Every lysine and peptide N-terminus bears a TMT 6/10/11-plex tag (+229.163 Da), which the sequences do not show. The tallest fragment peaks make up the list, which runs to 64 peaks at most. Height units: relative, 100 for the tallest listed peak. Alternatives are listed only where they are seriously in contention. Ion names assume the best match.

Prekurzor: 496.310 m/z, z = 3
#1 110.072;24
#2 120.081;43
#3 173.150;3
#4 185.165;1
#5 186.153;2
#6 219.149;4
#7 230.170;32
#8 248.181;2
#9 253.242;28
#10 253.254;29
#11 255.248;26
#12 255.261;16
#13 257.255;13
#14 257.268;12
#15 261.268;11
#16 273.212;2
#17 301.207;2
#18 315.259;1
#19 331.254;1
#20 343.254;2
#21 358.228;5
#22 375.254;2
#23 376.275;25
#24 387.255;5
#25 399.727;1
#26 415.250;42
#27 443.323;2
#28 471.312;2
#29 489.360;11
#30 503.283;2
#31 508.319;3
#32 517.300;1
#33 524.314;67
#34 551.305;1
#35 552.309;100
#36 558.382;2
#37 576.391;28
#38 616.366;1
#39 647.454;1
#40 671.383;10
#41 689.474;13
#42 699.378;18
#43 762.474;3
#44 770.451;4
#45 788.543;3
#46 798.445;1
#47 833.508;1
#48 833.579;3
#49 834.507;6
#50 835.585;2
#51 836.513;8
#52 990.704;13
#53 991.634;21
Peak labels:
376.275 y1
489.360 y2
576.391 y3
689.474 y4
788.543 y5
301.207 b1
358.228 b2
415.250 b3
552.309 b4
699.378 b5
798.445 b6
399.727 b6++
558.382 y3-H2O
273.212 a1
387.255 a3
524.314 a4
671.383 a5
770.451 a6
110.072 H immonium
120.081 F immonium
230.170 tag ion
Potential peptides: {"AGGHFVISIK": 0.99}
PTMs: only the fixed ones | Molecular formula: C64[13C]8H117N15[15N]2O16 | Calculated monoisotopic mass: 1485.9073 Da | Matched intensity: 66% | Backbone bonds with an ion: 9 of 9 | Precursor neutral mass: 1485.908 Da

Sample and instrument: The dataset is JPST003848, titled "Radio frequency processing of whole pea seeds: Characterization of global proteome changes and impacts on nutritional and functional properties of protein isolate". The material is from Lathyrus oleraceus subsp. oleraceus. The sample: material: seed protein isolate. Protease used: trypsin. Acquired on Q Exactive.